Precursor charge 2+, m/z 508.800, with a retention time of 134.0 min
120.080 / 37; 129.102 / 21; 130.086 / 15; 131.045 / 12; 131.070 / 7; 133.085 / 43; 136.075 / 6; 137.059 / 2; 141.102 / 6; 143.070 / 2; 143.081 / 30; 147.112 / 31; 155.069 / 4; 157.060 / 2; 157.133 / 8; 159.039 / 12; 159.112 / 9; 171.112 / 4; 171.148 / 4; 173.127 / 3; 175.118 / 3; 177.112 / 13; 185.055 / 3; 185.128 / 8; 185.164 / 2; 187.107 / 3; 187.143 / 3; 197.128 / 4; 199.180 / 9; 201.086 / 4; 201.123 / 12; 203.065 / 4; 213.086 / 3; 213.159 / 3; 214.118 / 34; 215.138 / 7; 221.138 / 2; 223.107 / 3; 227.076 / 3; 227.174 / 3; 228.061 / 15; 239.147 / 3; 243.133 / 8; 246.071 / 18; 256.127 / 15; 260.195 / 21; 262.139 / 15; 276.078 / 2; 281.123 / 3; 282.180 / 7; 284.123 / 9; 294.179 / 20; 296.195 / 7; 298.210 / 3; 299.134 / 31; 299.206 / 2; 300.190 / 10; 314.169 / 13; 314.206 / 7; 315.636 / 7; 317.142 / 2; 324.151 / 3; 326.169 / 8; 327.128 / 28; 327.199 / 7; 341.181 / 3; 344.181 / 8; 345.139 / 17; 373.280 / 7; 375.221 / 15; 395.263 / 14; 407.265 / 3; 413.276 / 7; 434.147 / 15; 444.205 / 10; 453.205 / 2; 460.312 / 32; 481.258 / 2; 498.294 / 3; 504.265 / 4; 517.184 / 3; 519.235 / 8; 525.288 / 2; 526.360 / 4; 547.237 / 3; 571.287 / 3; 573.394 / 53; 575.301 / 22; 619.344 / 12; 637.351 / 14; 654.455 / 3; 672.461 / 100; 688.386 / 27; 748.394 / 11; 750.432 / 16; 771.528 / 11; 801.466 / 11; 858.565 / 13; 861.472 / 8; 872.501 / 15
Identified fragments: y1 at 147.112, y2 at 260.195, y3 at 373.280, y4 at 460.312, y5 at 573.394, y6 at 672.461, y7 at 771.528, y8 at 858.565, b1 at 159.039, b2 at 246.071, b3 at 345.139, b4 at 444.205, y1-H2O at 129.102, y1-NH3 at 130.086, y6-H2O at 654.455, b2-H2O at 228.061, b3-H2O at 327.128, a1 at 131.045, a3 at 317.142, VLS-H2O internal at 282.180, LSL-H2O internal at 296.195, VLS internal at 300.190, LSL internal at 314.206, VLSL internal at 413.276
Top candidate: (carb)-DSVVLSLLK
Certainty: 99%
Elemental formula: C45H81N11O15
Calculated monoisotopic mass: 1015.5914 Da
Species: Homo sapiens
Neutral mass: 1015.585 Da
Residues the ladder does not order: none

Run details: Species of origin: Homo sapiens. Conditions of this sample: run type: fraction series; strain: HEK293; material: cells; dose: 1 mg peptide; fraction: 01. The protease here was trypsin. Tandem mass spectra were obtained by HCD.